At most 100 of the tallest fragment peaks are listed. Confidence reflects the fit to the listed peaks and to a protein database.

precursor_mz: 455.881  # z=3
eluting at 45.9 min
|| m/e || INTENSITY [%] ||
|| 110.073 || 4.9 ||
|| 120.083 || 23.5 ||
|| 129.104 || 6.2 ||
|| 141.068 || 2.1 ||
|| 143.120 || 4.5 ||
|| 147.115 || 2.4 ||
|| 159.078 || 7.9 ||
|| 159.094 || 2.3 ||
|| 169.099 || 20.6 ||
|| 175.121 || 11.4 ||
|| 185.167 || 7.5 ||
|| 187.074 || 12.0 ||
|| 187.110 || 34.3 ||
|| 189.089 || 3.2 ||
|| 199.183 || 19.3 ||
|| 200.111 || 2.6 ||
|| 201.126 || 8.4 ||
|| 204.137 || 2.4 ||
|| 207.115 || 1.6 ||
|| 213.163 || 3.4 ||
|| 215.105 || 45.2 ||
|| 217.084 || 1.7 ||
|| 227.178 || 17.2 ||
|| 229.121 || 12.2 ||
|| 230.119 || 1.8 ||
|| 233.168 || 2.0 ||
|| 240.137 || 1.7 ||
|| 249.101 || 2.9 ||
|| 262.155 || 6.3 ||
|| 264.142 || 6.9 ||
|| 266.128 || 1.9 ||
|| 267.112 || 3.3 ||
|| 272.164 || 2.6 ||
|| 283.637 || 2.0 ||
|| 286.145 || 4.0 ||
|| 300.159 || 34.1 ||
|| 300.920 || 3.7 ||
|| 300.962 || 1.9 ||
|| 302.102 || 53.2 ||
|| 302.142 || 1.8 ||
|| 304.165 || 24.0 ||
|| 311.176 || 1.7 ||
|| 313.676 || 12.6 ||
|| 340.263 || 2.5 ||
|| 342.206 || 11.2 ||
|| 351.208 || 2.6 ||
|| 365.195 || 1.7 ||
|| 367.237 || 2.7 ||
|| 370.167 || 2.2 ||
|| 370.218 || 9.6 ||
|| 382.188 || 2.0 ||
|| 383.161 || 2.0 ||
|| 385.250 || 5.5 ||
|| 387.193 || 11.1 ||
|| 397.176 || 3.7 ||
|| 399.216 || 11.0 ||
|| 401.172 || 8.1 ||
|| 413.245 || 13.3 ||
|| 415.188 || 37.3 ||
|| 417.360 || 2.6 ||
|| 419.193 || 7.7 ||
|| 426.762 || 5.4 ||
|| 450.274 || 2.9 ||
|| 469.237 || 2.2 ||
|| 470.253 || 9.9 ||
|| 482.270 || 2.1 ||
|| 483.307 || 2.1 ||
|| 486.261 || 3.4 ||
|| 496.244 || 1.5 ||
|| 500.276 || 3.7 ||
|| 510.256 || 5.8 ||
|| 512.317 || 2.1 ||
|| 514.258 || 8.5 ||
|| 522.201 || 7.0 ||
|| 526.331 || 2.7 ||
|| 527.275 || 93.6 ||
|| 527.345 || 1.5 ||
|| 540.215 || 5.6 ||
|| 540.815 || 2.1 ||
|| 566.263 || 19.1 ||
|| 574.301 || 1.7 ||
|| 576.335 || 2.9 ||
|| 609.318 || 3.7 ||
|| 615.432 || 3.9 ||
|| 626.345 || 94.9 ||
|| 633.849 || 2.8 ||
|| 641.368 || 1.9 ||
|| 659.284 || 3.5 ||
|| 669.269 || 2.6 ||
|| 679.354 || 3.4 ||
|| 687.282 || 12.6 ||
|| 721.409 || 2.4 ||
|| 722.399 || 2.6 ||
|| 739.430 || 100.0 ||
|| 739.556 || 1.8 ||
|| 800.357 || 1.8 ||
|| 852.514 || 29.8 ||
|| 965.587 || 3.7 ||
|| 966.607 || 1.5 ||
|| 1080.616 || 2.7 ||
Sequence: EHGTDFLFDER
Certainty: 0.90
Next best: n/a
PTMs: none
Chemical formula: C60H84N16O21
Theoretical neutral mass: 1364.5997 Da
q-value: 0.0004
Measured neutral mass: 1364.621 Da
Fragment annotation: 175.12 y1+ +R | 304.17 y2+ +E | 419.19 y3+ +D | 566.26 y4+ +F | 283.64 y4++ | 679.35 y5+ +L | 267.11 b2+ +EH | 540.22 b5+ +GTD | 687.28 b6+ +F | 249.10 b2-H2O+ | 522.20 b5-H2O+ | 669.27 b6-H2O+ | 659.28 a6+ | 110.07 imm H | 120.08 imm F
Further peaks fit a co-eluting peptide: VDADLIIVGAHSR, 3+, precursor 455.93. Ions: 215.11 b2+ | 262.16 y2+ | 286.15 b3+ | 399.22 y3+ | 401.17 b4+ | 470.25 y4+ | 514.26 b5+ | 527.28 y5+ | 626.35 y6+ | 739.43 y7+ | 852.51 y8+

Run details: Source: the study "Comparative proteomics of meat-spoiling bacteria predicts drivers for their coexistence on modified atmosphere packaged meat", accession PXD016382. Sample details: material: bacterial cells; medium: meat simulation medium; time: exponential growth phase. For digestion, trypsin was used. Instrument and fragmentation method: Q Exactive HF-X, HCD.